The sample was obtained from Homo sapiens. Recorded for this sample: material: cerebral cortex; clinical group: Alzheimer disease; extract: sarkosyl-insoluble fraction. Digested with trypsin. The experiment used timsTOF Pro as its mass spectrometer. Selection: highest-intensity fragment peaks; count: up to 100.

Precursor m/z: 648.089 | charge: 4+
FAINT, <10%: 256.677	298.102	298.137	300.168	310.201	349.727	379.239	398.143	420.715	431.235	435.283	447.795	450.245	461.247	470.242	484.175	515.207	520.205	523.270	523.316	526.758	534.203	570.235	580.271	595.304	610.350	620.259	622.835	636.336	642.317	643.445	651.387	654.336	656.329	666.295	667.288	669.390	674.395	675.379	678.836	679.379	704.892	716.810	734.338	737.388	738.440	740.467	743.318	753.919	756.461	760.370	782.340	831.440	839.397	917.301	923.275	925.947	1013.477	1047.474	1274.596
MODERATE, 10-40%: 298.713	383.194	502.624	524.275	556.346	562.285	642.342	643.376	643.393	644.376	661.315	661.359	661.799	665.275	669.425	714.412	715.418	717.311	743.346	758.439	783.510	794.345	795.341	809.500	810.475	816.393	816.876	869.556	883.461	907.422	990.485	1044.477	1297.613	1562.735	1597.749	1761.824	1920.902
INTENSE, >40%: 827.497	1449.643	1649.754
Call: KKDALLSALSIQNYHLEC(+71.04)NETK (high)
Modified residues: propionamide on C18
Monoisotopic mass: 2588.3268 Da
Intensity explained: 36%
Backbone bonds with an ion: 11 of 21
Protein's organism: Homo sapiens
Measured neutral mass: 2588.327 Da
Order not shown by the fragments: K1-L5, Q12-Y14, C18-K22
Fragment annotation: {"556.346": "b5", "642.342": "b17^3", "669.425": "b6", "716.810": "y11-17^2", "738.440": "b7-18", "756.461": "b7", "794.345": "y6", "809.500": "b8-18", "810.475": "b8-17", "816.393": "y13-18^2", "816.876": "y13-17^2", "827.497": "b8", "907.422": "y7", "1044.477": "y8", "1449.643": "y11", "1562.735": "y12", "1649.754": "y13", "1920.902": "y16"}